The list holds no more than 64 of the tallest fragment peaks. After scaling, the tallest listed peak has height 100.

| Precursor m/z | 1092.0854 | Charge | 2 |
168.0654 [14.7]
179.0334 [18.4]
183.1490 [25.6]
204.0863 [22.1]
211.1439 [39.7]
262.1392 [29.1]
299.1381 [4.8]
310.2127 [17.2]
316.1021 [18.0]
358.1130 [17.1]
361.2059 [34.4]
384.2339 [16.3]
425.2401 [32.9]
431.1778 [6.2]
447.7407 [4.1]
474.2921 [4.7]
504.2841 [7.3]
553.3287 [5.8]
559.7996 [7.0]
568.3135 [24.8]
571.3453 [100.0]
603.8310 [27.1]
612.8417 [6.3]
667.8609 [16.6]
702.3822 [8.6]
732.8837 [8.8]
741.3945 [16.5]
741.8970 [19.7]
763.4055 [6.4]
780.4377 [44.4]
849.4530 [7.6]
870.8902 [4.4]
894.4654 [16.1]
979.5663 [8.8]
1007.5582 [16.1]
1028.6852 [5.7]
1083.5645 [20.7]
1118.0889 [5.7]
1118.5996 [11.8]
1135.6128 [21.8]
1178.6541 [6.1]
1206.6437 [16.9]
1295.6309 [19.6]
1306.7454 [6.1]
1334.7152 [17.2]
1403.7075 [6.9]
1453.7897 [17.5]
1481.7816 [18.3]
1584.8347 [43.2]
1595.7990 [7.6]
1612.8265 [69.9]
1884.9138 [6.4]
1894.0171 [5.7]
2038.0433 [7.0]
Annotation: y2 +DK (262.1392); y3 +V (361.2059); y4 +L (474.2921); y5 +P (571.3453); y6 +M (702.3822); y7 +F (849.4530); b3 +QVR (384.2339); b7 (780.4377); b8 +N (894.4654); b9 +L (1007.5582); b9^2 (504.2841); b10 +Q (1135.6128); b10^2 (568.3135); b11 +A (1206.6437); b11^2 (603.8310); b12 +Q (1334.7152); b12^2 (667.8609); b13 +F (1481.7816); b13^2 (741.3945); b14 +M (1612.8265); y5-H2O (553.3287); b7-NH3 (763.4055); b10-NH3 (1118.5996); b10-NH3^2 (559.7996); b13-NH3^2 (732.8837); b14-NH3 (1595.7990); a9 (979.5663); a11 (1178.6541); a13 (1453.7897); a14 (1584.8347); p-NH3^2 (1083.5645); internal-PI-CO (183.1490); internal-PI (211.1439); internal-PLV (310.2127); internal-PLVD (425.2401); b13^2 M+1 (741.8970)
Best match: QVRPIADNLQAQFMPLVDK (99%)
Mods: none; Elemental formula: C97H159N27O28S; Explained intensity: 82%; Bond coverage: 12 of 18; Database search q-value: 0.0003; From protein: Type-4 ice-structuring protein LS-12 (AFP4, B5XDA4); Observed mass: 2182.156 Da; Order taken from the database: Q1-R3, P4-D7, D18-K19

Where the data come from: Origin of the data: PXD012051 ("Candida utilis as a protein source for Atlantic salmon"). The sample material stems from Salmo salar. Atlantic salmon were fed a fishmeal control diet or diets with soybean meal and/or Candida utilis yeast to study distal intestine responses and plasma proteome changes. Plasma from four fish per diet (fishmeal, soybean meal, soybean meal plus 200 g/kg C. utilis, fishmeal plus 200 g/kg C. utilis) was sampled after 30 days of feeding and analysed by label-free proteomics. Experimental condition: material: blood plasma. Protein cleavage by trypsin. Spectra from Q Exactive.